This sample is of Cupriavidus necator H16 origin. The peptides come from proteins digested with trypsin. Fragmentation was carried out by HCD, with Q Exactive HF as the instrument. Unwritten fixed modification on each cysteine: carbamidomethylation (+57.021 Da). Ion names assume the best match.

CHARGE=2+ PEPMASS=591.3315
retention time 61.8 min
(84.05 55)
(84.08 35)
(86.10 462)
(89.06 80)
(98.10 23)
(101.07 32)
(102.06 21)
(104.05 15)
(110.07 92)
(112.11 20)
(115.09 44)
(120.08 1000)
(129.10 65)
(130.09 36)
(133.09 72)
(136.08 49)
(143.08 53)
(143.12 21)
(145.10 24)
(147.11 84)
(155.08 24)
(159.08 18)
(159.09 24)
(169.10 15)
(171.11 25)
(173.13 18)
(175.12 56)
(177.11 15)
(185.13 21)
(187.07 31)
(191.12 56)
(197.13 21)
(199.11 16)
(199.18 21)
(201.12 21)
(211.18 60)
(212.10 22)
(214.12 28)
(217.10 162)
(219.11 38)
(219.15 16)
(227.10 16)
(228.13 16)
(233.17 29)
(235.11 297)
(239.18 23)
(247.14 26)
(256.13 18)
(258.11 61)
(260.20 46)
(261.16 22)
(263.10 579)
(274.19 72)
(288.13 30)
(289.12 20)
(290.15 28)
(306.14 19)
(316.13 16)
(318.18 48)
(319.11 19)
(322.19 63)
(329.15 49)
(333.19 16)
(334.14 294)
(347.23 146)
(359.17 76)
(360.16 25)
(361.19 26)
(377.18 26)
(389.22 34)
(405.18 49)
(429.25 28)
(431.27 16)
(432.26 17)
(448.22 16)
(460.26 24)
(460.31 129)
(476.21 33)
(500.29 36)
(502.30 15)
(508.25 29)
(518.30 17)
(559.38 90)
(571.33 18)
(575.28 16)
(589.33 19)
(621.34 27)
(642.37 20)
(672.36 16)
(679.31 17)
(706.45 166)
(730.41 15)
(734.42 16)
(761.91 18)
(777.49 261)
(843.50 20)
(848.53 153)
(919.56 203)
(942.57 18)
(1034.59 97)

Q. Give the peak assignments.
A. 147.11 = y1 +K, 260.20 = y2 +L, 347.23 = y3 +S, 460.31 = y4 +L, 559.38 = y5 +V, 706.45 = y6 +F, 777.49 = y7 +A, 848.53 = y8 +A, 919.56 = y9 +A, 1034.59 = y10 +D, 263.10 = b2 +FD, 334.14 = b3 +A, 405.18 = b4 +A, 476.21 = b5 +A, 129.10 = y1-H2O, 130.09 = y1-NH3, 316.13 = b3-H2O, 235.11 = a2, 306.14 = a3, 377.18 = a4, 448.22 = a5, 115.09 = int AA-CO, 143.08 = int AA, 159.08 = int DA-CO, 173.13 = int LS-CO, 187.07 = int DA, 191.12 = int AF-CO, 201.12 = int LS, 214.12 = int AAA, 219.11 = int AF, 219.15 = int FV-CO, 247.14 = int FV, 258.11 = int DAA, 290.15 = int AAF, 318.18 = int AFV, 329.15 = int DAAA, 361.19 = int AAAF, 389.22 = int AAFV, 431.27 = int AFVL, 84.08 = imm. K-NH3, 86.10 = imm. L/I, 120.08 = imm. F

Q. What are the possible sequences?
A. FDAAAFVLSLK
Posterior probability: 99%
Competing matches: n/a

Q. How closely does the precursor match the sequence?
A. By calculation the m/z is 591.3319, which means an error of -0.6 ppm.

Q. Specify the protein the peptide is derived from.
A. SCP2 domain-containing protein (H16_A0447, Q0KEH4), residues 62 to 72 (not unique: other genes encoding it, 1).